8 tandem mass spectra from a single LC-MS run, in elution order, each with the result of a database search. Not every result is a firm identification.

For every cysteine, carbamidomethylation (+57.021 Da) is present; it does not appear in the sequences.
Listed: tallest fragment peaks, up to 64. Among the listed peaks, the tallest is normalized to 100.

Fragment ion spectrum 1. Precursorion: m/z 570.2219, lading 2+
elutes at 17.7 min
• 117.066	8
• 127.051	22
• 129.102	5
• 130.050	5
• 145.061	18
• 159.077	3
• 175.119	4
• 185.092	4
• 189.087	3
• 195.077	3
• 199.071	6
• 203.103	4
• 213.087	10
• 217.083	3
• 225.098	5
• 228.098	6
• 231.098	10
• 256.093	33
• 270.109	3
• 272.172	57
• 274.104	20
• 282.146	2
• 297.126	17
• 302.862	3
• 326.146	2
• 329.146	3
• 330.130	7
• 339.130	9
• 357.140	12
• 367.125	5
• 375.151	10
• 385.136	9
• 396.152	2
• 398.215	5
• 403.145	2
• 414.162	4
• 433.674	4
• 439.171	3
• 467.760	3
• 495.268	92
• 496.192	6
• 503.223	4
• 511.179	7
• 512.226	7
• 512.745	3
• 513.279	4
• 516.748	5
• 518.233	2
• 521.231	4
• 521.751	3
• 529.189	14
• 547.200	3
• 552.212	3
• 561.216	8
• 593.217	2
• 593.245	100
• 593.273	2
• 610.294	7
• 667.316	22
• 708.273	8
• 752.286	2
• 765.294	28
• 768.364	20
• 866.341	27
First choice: GSETGDPGS[Phospho]PR
Estimated probability: 99%
Formula: C41H67N14O22P; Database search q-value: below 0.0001
Interpreted peaks: 117.066 (a2), 127.051 (b2-H2O), 145.061 (b2), 159.077 (int(TG)), 175.119 (y1), 185.092 (int(DP-CO)), 189.087 (int(SE-CO)), 199.071 (int(SE-H2O)), 203.103 (int(ET-CO)), 213.087 (int(DP)), 217.083 (int(SE)), 231.098 (int(ET)), 256.093 (b3-H2O), 270.109 (int(GDP)), 272.172 (y2), 274.104 (b3), 297.126 (y5(2+)), 357.140 (b4-H2O), 375.151 (b4), 398.215 (y4-H3PO4), 403.145 (int(ETGD)), 414.162 (b5-H2O), 433.674 (y8(2+)), 439.171 (y3), 495.268 (y5-H3PO4), 496.192 (y4), 521.231 (parent-H3PO4(2+)), 529.189 (b6-H2O), 547.200 (b6), 561.216 (parent-H2O(2+)), 593.245 (y5), 610.294 (y6-H3PO4), 667.316 (y7-H3PO4), 708.273 (y6), 765.294 (y7), 768.364 (y8-H3PO4), 866.341 (y8)

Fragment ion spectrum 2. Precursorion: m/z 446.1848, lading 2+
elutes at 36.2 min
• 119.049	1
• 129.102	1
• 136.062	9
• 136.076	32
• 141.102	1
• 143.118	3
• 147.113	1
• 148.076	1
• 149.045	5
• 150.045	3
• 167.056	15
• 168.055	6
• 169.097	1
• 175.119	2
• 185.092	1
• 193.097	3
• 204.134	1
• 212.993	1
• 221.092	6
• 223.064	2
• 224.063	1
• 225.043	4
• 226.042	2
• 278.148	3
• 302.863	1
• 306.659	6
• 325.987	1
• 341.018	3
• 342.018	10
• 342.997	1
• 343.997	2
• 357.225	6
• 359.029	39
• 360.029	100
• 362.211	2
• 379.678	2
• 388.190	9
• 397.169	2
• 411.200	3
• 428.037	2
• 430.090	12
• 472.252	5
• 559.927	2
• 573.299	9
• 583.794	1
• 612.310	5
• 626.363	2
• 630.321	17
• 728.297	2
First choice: YGTDLS[Phospho]R
Estimated probability: 99%
Formula: C34H55N10O16P; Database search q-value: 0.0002
Interpreted peaks: 136.076 (Y immonium), 175.119 (y1), 193.097 (a2), 221.092 (b2), 357.225 (y3-H3PO4), 472.252 (y4-H3PO4), 573.299 (y5-H3PO4), 630.321 (y6-H3PO4), 728.297 (y6)

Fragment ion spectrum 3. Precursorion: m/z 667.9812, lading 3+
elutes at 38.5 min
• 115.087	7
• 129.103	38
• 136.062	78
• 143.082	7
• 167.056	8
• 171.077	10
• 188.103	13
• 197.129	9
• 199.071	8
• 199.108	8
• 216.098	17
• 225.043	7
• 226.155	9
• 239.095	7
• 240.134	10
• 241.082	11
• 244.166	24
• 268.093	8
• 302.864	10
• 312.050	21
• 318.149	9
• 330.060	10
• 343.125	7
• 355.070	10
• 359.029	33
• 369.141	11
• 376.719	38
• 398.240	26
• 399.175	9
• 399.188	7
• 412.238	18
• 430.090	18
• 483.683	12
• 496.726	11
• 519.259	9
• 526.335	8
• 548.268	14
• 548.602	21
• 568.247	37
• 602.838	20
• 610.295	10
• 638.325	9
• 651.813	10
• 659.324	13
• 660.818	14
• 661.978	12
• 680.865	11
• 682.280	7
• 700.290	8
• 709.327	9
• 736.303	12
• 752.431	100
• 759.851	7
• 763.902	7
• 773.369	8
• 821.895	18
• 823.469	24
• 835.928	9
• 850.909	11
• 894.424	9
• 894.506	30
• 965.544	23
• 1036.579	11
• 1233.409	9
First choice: QSSGPSSS[Phospho]PAAAAAPEKPGPK
Estimated probability: 80%
Alternative assignments: QSSGPSS[Phospho]SPAAAAAPEKPGPK - 20%
Interpreted peaks under the best match: 115.087 (int(AA-CO)), 129.103 (y1-H2O), 143.082 (int(AA)), 188.103 (a2), 199.071 (b2-NH3), 216.098 (b2), 226.155 (y2-H2O), 240.134 (int(PAA)), 244.166 (y2), 343.125 (b4-NH3), 376.719 (y7(2+)), 398.240 (y4), 412.238 (y8(2+)), 526.335 (y5), 602.838 (y13(2+)), 661.978 (parent-H2O(3+)), 680.865 (y15-H3PO4(2+)), 700.290 (b8-H3PO4), 752.431 (y7), 773.369 (y16(2+)), 821.895 (y17(2+)), 823.469 (y8), 894.506 (y9), 965.544 (y10), 1036.579 (y11)

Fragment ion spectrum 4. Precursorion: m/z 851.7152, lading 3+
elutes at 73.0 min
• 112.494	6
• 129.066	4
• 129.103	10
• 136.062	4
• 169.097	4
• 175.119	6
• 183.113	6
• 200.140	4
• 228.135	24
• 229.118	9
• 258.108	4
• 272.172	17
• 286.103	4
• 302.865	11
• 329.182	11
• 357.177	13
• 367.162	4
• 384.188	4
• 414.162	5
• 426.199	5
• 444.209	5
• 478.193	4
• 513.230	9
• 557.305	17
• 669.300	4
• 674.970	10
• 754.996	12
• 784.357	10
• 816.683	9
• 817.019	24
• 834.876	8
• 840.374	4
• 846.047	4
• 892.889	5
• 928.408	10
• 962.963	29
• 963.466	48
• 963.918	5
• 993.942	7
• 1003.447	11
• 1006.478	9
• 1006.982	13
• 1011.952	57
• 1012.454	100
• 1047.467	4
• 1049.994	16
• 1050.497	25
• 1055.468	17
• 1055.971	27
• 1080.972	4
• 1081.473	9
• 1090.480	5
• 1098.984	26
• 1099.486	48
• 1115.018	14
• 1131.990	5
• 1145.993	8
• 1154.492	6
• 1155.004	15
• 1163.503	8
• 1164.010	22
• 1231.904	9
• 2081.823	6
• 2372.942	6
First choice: AGVESSPAADTTELSPCRS[Phospho]PSTPR
Estimated probability: 55%
Alternative assignments: AGVESSPAADTTELS[Phospho]PCRSPSTPR - 40%
Interpreted peaks under the best match: 129.066 (b2), 175.119 (y1), 200.140 (a3), 228.135 (b3), 258.108 (int(AAD)), 272.172 (y2), 329.182 (a4), 357.177 (b4), 426.199 (b5-H2O), 444.209 (b5), 513.230 (b6-H2O), 557.305 (y5), 669.300 (y11(2+)), 784.357 (y13(2+)), 834.876 (y14(2+)), 846.047 (parent-NH3(3+)), 962.963 (y18-H3PO4(2+)), 963.466 (y18-H3PO4(2+) isotope), 1003.447 (y18-NH3(2+)), 1006.478 (y19-H3PO4(2+)), 1006.982 (y19-H3PO4(2+) isotope), 1011.952 (y18(2+)), 1012.454 (y18(2+) isotope), 1049.994 (y20-H3PO4(2+)), 1050.497 (y20-H3PO4(2+) isotope), 1055.468 (y19(2+)), 1055.971 (y19(2+) isotope), 1090.480 (y20-NH3(2+)), 1098.984 (y20(2+)), 1099.486 (y20(2+) isotope), 1154.492 (y21-H2O(2+)), 1163.503 (y21(2+))

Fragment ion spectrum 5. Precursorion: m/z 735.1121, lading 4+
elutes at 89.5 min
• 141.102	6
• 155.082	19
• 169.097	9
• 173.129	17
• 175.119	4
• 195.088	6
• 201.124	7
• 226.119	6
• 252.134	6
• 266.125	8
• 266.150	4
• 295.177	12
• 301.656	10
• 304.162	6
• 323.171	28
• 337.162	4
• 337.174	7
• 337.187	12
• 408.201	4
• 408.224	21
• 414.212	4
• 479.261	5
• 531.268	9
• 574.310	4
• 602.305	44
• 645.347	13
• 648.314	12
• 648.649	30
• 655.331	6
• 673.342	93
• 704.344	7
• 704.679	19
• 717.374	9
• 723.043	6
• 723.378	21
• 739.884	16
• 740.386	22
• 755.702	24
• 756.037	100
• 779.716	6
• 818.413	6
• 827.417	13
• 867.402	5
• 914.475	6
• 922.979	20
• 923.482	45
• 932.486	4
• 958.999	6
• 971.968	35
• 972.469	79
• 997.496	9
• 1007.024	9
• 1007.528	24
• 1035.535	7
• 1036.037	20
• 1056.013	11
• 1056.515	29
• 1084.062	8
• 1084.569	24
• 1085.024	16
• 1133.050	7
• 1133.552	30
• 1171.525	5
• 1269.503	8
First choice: GHAPPAAAPGPAPLSS[Phospho]PVREPPQLEEER
Estimated probability: 70%
Alternative assignments: GHAPPAAAPGPAPLS[Phospho]SPVREPPQLEEER - 20%
Interpreted peaks under the best match: 175.119 (y1), 195.088 (b2), 226.119 (int(APG)), 252.134 (int(PGP)), 266.125 (b3), 266.150 (int(APP)), 301.656 (b7(2+)), 304.162 (y2), 323.171 (int(PPQ)), 337.174 (b8(2+)), 337.187 (int(APPA)), 408.224 (int(PPAAA)), 414.212 (b10(2+)), 531.268 (b6), 574.310 (a7), 602.305 (b7), 645.347 (a8), 648.314 (y16(3+)), 655.331 (b8-H2O), 673.342 (b8), 704.344 (y18(3+)), 704.679 (y18(3+) isotope), 739.884 (y12(2+)), 740.386 (y12(2+) isotope), 755.702 (y20(3+)), 827.417 (b10), 922.979 (y16-H3PO4(2+)), 971.968 (y16(2+)), 972.469 (y16(2+) isotope), 997.496 (y8), 1007.024 (y18-H3PO4(2+)), 1035.535 (y19-H3PO4(2+)), 1056.013 (y18(2+)), 1084.062 (y20-H3PO4(2+)), 1133.050 (y20(2+))

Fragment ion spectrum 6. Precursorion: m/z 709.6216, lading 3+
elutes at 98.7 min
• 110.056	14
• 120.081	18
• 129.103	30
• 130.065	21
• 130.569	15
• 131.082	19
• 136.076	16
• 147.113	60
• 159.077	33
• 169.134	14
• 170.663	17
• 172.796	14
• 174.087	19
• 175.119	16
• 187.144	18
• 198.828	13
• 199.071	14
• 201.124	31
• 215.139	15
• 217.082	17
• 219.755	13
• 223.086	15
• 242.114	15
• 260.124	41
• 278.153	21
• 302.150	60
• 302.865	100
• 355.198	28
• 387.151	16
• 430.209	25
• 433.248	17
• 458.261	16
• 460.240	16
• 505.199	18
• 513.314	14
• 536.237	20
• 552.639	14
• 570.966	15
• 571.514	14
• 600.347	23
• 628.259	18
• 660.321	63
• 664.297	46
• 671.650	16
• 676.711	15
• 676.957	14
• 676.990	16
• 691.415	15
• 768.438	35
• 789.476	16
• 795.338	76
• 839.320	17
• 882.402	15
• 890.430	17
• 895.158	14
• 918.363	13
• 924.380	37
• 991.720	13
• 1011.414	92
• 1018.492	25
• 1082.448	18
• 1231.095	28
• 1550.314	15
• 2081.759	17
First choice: SATLSS[Phospho]TESTASEMQEEMK
Estimated probability: 50%
Alternative assignments: SATLSST[Phospho]ESTASEMQEEMK - 25%; SATLSSTES[Phospho]TASEMQEEMK - 15%; SATLS[Phospho]STESTASEMQEEMK - 5%
Interpreted peaks under the best match: 129.103 (y1-H2O), 131.082 (a2), 147.113 (y1), 159.077 (b2), 242.114 (b3-H2O), 260.124 (b3), 278.153 (y2), 355.198 (b4-H2O), 387.151 (int(QEE)), 460.240 (b5), 536.237 (y4), 664.297 (y5), 676.957 (parent-H3PO4(3+)), 795.338 (y6), 839.320 (b8-H2O), 924.380 (y7), 1011.414 (y8), 1082.448 (y9)

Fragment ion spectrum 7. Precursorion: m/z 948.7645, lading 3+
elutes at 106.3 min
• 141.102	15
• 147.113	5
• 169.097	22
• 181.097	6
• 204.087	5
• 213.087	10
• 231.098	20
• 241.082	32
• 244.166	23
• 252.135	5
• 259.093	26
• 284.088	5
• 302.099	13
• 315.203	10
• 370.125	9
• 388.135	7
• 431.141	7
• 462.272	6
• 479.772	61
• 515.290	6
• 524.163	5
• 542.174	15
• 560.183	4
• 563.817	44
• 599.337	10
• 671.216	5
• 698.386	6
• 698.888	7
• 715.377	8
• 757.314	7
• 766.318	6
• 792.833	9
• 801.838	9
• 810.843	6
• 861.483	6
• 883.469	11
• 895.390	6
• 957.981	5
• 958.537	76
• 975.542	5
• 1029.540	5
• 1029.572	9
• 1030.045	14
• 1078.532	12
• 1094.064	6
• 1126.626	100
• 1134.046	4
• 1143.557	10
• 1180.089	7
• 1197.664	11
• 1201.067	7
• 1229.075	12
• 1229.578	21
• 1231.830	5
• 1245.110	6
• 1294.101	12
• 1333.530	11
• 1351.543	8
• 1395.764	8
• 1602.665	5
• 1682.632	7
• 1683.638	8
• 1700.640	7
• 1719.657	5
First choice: EEEGDEGGQTHLS[Phospho]PTAPAPSAQLFAPK
Estimated probability: 85%
Alternative assignments: EEEGDEGGQT[Phospho]HLSPTAPAPSAQLFAPK - 10%
Formula: C119H183N32O47P; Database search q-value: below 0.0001
Interpreted peaks under the best match: 141.102 (int(AP-CO)), 147.113 (y1), 169.097 (int(AP)), 231.098 (a2), 241.082 (b2-H2O), 244.166 (y2), 259.093 (b2), 284.088 (int(EGD-H2O)), 302.099 (int(EGD)), 315.203 (y3), 370.125 (b3-H2O), 388.135 (b3), 431.141 (int(EEGD)), 462.272 (y4), 479.772 (y9(2+)), 515.290 (y10(2+)), 542.174 (b5-H2O), 560.183 (b5), 563.817 (y11(2+)), 599.337 (y12(2+)), 671.216 (b6-H2O), 698.386 (y14(2+)), 698.888 (y14(2+) isotope), 810.843 (b16-H3PO4(2+)), 861.483 (y8), 958.537 (y9), 1029.540 (y21-H3PO4(2+)), 1029.572 (y10), 1078.532 (y21(2+)), 1094.064 (y22-H3PO4(2+)), 1126.626 (y11), 1134.046 (y22-H2O(2+)), 1180.089 (y24-H3PO4(2+)), 1197.664 (y12), 1229.075 (y24(2+)), 1229.578 (y24(2+) isotope), 1351.543 (b13-H3PO4), 1395.764 (y14), 1700.640 (b16-H2O)

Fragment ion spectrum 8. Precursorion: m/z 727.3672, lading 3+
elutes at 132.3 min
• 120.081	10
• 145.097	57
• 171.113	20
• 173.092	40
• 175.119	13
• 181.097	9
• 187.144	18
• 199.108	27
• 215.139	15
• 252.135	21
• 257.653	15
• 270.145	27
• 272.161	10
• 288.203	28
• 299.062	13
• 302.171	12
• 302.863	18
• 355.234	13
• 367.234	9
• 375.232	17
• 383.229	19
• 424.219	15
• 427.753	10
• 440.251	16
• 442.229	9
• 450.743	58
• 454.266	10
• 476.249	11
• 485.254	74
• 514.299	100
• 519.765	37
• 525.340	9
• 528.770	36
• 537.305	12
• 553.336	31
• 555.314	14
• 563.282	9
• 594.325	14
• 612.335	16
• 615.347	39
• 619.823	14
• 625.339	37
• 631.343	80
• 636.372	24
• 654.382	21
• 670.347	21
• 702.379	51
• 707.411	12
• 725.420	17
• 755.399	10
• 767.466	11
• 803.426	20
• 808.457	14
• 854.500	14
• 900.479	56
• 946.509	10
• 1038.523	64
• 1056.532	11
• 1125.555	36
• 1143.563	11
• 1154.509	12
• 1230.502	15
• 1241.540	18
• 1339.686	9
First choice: TAPTALGITLSSS[Phospho]PTSTPELR
Estimated probability: 98%
Formula: C90H155N24O36P
Interpreted peaks: 145.097 (a2), 171.113 (int(LG)), 173.092 (b2), 175.119 (y1), 181.097 (int(PT-H2O)), 187.144 (int(IT-CO)), 199.108 (int(PT)), 215.139 (int(IT)), 252.135 (b3-H2O), 257.653 (y4(2+)), 270.145 (b3), 272.161 (int(GIT)), 288.203 (y2), 302.171 (int(TLS)), 355.234 (int(ALGI)), 383.229 (int(PTAL)), 424.219 (b5-H2O), 440.251 (int(PTALG)), 442.229 (b5), 450.743 (y8(2+)), 485.254 (y9-H3PO4(2+)), 514.299 (y4), 528.770 (y10-H3PO4(2+)), 537.305 (b6-H2O), 553.336 (int(PTALGI)), 555.314 (b6), 594.325 (b7-H2O), 612.335 (b7), 615.347 (y5), 702.379 (y6), 707.411 (b8-H2O), 725.420 (b8), 803.426 (y7), 808.457 (b9-H2O), 900.479 (y8), 1056.532 (y10-H3PO4), 1143.563 (y11-H3PO4), 1154.509 (y10), 1241.540 (y11)

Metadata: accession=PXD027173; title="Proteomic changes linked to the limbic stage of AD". Sample: Homo sapiens. Sample conditions: material: brain tissue, entorhinal cortex; clinical group: Alzheimer's disease (Braak stage III-IV); extract: Fe(III)-IMAC phosphopeptide enrichment. Digestion: trypsin. MS/MS on Q Exactive HF, fragmentation by HCD.